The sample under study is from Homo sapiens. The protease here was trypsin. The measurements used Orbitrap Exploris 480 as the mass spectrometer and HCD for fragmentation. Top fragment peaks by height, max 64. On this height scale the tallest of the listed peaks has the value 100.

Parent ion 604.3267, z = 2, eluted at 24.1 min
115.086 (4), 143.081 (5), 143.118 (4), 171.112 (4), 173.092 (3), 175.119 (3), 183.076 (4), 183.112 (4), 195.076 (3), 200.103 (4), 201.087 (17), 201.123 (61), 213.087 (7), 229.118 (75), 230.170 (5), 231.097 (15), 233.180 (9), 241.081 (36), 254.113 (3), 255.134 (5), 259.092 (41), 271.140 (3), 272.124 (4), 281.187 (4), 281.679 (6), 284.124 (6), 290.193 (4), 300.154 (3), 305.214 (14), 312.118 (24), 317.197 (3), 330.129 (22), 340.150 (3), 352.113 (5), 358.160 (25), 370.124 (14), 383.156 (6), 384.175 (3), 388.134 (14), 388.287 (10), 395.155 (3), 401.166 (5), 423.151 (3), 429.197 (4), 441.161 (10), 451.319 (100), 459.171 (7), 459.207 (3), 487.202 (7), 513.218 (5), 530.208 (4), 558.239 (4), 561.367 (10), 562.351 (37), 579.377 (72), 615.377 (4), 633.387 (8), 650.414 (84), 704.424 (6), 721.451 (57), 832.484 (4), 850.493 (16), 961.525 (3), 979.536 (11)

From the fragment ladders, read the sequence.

Charge 2+ and m/z 604.3267 put the neutral mass of the precursor at 1206.639 Da.

Series: y; read from: C-terminus; start: water plus a proton (19.018):
y1 451.319: +432.301 = K(+304.21)
y2 579.377: +128.058 = Q
y3 650.414: +71.037 = A
y4 721.451: +71.037 = A
y5 850.493: +129.042 = E
y6 979.536: +129.043 = E
End of the y ladder to MH+: 228.11 = tentatively D + L/I, or E + V, or M + P, order unknown

Start at 1.007 (a proton) and follow the b series from the N-terminus:
b2 229.118: +228.111 = tentatively D + L/I, or E + V, or M + P, order unknown
b3 358.160: +129.042 = E
b4 487.202: +129.042 = E
b5 558.239: +71.037 = A
From the final b ion to the whole peptide (MH+ minus water): 631.40 = a stretch that the mass alone does not identify

So far the sequence reads (228.111 Da)EEAAQK[TMTpro], with masses in place of the unread parts.

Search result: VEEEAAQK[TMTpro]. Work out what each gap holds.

228.111: VE, 228.111 by calculation
The whole peptide comes to 1206.642 Da, against 1206.639 measured.

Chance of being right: 0.99
Interpreted peaks: 115.09 -> internal AA-CO; 143.08 -> internal AA; 173.09 -> internal EA-CO; 183.08 -> internal EA-H2O; 200.10 -> internal AQ; 201.09 -> internal EA; 201.12 -> a2; 229.12 -> b2; 231.10 -> internal EE-CO; 241.08 -> internal EE-H2O; 254.11 -> internal EAA-H2O; 259.09 -> internal EE; 271.14 -> internal AAQ; 272.12 -> internal EAA; 305.21 -> cleaved tag; 312.12 -> internal EEA-H2O; 330.13 -> internal EEA; 340.15 -> b3-H2O; 358.16 -> b3; 370.12 -> internal EEE-H2O; 388.13 -> internal EEE; 401.17 -> internal EEAA; 451.32 -> y1; 459.17 -> internal EEEA; 459.21 -> a4; 487.20 -> b4; 558.24 -> b5; 561.37 -> y2-H2O; 562.35 -> y2-NH3; 579.38 -> y2; 633.39 -> y3-NH3; 650.41 -> y3; 704.42 -> y4-NH3; 721.45 -> y4; 832.48 -> y5-H2O; 850.49 -> y5; 961.53 -> y6-H2O; 979.54 -> y6